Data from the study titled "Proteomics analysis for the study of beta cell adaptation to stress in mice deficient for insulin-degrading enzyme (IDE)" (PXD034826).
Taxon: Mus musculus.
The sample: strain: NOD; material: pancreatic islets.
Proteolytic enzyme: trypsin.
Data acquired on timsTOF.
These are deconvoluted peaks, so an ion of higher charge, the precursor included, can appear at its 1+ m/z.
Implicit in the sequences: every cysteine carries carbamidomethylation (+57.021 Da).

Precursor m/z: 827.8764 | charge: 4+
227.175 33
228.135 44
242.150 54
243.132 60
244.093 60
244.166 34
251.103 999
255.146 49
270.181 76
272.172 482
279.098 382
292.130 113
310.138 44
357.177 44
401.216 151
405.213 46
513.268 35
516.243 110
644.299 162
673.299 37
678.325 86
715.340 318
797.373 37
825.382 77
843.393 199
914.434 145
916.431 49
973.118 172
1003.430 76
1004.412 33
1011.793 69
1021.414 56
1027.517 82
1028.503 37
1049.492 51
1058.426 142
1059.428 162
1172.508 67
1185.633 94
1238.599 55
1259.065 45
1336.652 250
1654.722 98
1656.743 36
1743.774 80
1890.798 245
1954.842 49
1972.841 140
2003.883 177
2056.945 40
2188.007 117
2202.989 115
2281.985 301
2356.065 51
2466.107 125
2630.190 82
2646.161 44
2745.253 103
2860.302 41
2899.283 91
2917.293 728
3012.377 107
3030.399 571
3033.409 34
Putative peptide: no peptide assigned